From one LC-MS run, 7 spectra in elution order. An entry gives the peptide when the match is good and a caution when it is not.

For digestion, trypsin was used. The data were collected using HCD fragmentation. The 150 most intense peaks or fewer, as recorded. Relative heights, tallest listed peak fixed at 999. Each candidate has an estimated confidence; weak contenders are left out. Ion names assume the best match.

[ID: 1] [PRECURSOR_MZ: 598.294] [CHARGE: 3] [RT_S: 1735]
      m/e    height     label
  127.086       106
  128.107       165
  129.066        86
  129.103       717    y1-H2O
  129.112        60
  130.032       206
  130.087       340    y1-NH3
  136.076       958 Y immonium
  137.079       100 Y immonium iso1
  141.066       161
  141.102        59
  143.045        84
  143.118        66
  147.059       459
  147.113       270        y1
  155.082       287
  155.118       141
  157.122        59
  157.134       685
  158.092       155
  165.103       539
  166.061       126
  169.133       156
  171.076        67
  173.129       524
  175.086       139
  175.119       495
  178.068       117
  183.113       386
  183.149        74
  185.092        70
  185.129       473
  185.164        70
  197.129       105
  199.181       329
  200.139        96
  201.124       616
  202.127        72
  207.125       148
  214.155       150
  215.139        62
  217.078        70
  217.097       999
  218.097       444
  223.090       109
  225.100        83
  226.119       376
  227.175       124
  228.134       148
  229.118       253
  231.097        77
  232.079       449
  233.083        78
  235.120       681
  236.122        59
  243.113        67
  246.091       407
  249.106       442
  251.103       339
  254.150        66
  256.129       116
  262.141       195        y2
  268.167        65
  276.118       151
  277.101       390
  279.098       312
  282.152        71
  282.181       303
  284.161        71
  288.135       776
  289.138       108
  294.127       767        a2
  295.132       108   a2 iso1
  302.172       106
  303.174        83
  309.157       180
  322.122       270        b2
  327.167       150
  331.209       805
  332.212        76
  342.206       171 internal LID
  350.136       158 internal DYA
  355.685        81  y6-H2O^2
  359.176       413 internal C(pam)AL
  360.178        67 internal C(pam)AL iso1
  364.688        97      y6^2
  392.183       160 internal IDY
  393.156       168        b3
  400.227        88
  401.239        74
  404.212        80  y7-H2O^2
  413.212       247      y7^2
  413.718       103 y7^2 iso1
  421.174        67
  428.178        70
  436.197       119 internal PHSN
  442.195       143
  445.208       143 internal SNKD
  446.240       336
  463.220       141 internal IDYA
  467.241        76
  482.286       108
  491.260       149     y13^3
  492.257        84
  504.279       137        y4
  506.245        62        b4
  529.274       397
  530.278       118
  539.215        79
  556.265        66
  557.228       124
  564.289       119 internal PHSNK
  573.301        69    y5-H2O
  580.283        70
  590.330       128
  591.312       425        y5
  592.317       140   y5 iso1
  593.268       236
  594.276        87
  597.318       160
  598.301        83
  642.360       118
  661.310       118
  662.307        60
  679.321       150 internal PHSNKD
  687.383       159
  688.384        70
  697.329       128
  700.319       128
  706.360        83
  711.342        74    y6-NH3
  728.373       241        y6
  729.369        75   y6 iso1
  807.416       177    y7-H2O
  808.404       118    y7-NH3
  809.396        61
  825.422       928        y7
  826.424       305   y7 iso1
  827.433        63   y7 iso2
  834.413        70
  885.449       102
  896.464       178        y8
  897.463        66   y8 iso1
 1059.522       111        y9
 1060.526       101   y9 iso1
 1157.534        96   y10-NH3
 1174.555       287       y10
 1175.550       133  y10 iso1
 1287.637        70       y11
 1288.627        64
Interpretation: FC(pam)ALIDYAPHSNKDK
Reliability: 0.75

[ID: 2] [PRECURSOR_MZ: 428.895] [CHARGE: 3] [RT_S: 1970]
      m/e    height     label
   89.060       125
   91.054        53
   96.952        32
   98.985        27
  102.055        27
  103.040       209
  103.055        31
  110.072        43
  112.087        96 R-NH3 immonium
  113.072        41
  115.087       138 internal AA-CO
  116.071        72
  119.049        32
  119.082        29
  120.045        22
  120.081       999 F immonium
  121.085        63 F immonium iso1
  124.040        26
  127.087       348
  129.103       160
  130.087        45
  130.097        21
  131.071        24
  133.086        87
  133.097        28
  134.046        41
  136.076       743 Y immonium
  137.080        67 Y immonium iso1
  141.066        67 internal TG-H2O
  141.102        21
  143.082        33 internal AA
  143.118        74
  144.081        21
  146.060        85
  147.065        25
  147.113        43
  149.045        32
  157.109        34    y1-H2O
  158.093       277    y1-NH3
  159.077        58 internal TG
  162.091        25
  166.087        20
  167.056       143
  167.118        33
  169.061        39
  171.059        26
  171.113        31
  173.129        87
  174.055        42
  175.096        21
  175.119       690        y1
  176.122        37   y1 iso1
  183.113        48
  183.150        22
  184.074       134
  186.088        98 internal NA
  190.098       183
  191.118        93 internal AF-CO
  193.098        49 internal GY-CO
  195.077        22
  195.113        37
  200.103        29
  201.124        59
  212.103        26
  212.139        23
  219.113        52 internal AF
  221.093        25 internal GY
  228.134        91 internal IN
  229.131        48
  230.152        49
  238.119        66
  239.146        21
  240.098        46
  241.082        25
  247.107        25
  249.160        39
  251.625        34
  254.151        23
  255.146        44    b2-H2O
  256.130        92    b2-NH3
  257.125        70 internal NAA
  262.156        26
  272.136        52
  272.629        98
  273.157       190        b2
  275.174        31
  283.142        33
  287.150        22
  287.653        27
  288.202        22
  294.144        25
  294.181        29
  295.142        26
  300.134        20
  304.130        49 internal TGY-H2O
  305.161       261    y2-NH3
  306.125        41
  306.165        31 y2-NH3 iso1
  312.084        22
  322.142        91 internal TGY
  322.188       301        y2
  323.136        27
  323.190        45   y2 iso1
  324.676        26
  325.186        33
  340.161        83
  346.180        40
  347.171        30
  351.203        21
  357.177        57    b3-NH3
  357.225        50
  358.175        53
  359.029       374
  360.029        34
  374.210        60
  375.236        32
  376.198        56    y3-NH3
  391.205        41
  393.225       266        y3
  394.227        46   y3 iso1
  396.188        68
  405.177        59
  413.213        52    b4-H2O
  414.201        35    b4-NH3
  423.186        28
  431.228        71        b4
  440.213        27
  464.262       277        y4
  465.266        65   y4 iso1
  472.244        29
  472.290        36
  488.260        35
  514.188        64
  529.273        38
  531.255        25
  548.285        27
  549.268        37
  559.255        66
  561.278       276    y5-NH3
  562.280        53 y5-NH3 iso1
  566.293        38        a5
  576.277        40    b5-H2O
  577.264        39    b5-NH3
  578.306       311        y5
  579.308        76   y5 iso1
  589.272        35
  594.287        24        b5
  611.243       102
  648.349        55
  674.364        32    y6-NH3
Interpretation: TK(carb)TGYINAAFR
Reliability: 0.55
Runners-up: (carb)-TKTGYINAAFR 0.35

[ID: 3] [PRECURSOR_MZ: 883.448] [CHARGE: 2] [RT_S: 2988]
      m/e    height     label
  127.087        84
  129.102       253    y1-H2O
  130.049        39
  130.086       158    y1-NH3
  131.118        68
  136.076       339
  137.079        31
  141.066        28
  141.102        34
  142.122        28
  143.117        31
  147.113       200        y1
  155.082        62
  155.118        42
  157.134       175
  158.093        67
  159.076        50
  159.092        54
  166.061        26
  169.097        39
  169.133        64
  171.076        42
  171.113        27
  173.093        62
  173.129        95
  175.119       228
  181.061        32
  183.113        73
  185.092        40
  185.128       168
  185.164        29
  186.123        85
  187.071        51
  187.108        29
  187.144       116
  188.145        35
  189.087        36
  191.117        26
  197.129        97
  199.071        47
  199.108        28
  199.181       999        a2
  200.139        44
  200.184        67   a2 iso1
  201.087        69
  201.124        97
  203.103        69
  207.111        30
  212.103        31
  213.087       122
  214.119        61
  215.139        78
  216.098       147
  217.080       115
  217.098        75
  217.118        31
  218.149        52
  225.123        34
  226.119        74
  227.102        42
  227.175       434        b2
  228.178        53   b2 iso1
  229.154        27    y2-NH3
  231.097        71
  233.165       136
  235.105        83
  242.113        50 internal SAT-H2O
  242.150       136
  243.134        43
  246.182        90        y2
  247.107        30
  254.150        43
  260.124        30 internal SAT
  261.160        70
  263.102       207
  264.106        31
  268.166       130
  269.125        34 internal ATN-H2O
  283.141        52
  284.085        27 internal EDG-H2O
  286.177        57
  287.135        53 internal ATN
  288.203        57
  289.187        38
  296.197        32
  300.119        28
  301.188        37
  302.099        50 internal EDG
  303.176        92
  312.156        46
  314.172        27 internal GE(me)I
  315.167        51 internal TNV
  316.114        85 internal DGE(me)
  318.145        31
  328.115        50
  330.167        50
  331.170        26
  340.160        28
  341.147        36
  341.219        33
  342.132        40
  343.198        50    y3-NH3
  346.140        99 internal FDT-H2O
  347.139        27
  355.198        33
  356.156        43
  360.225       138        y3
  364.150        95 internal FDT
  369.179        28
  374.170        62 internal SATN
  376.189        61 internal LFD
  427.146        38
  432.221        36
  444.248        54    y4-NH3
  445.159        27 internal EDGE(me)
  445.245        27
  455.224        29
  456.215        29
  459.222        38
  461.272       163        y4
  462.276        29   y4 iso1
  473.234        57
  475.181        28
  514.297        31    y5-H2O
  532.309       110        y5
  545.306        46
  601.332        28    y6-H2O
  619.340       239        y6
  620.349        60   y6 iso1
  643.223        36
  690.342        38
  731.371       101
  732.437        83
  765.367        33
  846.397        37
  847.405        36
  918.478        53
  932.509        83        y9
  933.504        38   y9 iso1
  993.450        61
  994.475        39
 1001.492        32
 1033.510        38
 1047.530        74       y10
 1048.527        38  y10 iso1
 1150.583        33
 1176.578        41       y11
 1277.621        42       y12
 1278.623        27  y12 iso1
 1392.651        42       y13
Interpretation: ILFDTEDGE(me)ISATNVK
Reliability: 0.65
Runners-up: ILFDTED(me)GEISATNVK 0.20; ILFDTE(me)DGEISATNVK 0.05

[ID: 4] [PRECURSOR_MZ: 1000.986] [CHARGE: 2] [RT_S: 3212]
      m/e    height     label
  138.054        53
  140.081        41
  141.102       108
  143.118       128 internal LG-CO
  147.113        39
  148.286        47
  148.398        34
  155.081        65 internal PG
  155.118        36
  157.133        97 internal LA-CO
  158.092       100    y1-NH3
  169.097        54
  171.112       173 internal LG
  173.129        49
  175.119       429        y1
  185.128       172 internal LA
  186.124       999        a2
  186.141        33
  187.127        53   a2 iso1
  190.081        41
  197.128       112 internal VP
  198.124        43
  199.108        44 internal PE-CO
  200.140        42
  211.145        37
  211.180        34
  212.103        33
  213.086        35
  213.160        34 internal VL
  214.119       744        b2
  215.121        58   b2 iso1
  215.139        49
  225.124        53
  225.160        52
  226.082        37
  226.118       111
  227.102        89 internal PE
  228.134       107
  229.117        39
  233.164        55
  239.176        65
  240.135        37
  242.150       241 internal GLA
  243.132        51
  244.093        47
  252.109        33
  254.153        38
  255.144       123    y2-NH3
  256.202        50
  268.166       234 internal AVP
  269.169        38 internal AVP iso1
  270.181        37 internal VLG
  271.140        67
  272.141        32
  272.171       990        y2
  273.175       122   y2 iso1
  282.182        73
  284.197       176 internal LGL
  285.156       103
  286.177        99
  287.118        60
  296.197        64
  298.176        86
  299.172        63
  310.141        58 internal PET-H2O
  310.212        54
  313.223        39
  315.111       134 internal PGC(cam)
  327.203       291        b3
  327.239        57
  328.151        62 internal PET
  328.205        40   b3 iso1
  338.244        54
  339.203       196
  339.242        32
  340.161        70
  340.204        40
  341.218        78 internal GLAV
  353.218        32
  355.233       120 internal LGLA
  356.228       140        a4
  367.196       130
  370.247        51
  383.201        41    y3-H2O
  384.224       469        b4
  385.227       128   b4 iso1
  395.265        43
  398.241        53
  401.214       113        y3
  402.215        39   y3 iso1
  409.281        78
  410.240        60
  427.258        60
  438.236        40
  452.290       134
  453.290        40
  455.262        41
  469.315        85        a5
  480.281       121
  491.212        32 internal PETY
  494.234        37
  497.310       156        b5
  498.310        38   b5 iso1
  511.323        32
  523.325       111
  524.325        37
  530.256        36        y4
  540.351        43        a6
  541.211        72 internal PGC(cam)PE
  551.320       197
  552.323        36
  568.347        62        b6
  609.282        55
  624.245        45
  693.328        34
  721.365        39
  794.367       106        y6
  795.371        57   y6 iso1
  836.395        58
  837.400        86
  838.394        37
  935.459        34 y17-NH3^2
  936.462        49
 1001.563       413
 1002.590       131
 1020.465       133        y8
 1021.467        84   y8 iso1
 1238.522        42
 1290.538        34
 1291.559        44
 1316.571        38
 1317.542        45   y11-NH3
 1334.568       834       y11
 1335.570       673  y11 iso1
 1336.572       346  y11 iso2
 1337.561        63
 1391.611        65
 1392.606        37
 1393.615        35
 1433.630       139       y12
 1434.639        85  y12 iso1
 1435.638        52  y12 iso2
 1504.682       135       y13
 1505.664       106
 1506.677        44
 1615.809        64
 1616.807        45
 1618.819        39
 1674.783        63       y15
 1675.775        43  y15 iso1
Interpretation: (cam)-GVLGLAVPGC(cam)PETYEEPR
Reliability: 0.65

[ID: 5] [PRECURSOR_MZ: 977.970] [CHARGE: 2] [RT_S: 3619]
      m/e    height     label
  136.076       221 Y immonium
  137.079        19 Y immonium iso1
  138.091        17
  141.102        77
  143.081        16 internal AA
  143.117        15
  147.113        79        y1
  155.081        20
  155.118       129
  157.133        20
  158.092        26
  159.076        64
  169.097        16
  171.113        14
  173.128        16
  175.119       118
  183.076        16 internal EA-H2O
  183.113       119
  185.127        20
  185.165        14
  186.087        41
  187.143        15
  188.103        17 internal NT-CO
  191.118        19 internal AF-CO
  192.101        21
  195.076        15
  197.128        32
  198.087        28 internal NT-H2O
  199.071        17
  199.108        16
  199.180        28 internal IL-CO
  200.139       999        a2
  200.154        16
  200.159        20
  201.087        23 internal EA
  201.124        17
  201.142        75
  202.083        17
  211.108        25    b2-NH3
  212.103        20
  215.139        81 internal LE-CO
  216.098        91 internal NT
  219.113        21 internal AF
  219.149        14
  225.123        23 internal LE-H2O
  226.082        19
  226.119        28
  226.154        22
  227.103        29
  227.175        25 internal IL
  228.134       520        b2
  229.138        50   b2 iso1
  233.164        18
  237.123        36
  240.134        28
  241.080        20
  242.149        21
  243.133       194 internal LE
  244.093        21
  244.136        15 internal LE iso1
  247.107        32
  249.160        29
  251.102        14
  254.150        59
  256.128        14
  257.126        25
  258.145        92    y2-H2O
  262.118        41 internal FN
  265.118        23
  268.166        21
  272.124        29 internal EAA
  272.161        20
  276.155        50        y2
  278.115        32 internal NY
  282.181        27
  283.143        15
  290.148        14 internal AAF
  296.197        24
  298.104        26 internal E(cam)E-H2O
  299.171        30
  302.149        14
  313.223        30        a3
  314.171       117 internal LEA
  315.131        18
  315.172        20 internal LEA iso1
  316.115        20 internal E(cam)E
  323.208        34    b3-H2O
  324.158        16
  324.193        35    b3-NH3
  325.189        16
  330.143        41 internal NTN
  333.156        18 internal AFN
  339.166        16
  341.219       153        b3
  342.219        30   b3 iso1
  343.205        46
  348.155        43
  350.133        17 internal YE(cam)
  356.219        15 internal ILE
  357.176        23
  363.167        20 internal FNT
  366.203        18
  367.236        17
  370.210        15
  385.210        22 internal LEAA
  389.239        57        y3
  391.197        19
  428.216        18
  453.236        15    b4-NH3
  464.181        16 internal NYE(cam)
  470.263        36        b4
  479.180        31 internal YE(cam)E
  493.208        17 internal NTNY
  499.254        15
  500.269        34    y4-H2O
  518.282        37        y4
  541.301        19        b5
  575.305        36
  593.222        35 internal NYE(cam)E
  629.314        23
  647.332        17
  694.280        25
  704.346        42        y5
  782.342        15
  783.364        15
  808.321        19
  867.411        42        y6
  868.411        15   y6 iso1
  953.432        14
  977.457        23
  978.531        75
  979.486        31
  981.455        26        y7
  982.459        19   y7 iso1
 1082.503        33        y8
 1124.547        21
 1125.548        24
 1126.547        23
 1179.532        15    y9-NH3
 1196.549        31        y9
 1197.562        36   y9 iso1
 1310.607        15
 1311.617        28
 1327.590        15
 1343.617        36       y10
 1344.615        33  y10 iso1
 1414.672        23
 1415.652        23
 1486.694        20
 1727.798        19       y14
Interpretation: NILEAAFNTNYE(cam)EIEK
Reliability: 0.60
Runners-up: NILEAAFNTNYEE(cam)IEK 0.15

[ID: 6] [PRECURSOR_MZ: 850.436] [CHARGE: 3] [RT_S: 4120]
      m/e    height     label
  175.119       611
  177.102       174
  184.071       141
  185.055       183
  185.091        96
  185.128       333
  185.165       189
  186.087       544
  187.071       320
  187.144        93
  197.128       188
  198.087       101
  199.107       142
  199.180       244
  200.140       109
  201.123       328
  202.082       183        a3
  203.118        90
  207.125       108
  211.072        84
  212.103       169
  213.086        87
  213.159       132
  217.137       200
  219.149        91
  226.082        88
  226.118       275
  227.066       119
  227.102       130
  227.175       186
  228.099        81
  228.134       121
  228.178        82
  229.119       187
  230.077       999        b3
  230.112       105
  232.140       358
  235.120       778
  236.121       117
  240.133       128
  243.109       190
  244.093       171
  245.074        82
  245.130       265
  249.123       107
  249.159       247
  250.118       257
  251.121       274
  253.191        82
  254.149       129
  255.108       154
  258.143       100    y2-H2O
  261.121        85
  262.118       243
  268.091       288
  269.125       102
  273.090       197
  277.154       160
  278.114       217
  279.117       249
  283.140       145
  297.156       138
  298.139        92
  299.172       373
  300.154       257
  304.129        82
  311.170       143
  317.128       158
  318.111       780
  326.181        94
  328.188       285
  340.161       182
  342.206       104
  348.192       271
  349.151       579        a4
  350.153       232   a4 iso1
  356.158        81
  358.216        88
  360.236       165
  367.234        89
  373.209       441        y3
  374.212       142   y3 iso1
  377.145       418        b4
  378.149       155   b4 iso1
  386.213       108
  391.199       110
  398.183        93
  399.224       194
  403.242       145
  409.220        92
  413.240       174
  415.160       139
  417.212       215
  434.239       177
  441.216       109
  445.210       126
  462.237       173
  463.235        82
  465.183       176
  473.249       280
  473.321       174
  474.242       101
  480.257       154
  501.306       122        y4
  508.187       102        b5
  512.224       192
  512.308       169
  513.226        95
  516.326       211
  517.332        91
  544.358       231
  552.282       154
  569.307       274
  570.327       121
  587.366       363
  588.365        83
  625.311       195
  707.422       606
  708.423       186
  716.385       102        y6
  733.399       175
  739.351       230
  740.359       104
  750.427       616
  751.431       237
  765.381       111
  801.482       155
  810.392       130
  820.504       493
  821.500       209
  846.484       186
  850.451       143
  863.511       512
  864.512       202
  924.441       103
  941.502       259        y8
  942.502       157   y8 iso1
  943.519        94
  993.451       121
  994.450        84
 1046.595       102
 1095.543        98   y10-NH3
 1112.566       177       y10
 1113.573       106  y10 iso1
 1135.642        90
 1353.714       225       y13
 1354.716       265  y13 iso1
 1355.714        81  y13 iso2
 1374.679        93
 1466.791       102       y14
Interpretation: DGGFMILANYIGALGNPQNTKPEK selected as M+1
Reliability: 0.90

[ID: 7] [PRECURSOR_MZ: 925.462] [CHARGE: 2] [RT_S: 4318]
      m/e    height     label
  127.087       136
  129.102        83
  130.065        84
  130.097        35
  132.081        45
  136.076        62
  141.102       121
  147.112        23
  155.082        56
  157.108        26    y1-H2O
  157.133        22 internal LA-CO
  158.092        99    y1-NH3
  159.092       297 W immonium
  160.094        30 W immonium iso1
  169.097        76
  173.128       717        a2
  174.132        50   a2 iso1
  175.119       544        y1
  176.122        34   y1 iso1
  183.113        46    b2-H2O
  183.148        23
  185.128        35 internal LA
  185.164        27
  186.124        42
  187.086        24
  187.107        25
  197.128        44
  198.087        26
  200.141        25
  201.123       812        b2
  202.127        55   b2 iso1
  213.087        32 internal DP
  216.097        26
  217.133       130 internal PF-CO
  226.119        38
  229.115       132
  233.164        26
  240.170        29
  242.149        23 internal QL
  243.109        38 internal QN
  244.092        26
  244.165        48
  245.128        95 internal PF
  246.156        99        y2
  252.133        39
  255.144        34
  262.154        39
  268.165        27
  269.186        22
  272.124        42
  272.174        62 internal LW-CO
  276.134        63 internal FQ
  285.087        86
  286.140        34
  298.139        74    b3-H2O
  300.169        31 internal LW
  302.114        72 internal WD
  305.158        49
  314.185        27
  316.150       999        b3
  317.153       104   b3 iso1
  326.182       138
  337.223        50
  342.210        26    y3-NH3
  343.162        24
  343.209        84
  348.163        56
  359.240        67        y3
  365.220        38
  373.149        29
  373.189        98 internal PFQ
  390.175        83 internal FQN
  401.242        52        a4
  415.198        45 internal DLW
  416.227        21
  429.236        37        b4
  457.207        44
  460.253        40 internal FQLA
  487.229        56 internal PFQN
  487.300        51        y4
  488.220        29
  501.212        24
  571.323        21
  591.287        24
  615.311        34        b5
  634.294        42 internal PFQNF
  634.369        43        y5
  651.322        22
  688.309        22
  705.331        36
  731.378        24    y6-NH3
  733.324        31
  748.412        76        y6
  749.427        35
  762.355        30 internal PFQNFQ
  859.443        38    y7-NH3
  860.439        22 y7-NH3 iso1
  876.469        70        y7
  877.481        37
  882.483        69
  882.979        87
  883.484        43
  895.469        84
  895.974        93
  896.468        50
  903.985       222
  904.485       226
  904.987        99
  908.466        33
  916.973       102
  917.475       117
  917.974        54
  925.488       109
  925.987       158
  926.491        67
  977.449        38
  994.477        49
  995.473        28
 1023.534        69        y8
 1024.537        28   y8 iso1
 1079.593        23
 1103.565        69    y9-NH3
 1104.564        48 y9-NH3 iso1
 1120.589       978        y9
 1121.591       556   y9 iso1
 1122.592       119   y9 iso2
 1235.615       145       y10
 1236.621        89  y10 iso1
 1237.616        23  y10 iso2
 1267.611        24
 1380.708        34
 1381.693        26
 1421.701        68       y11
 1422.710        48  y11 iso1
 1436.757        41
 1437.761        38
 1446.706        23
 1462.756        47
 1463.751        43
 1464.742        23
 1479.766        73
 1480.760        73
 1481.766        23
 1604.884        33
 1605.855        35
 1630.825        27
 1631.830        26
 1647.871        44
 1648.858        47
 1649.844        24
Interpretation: SLDLWDPFQNFQLAR
Reliability: 0.99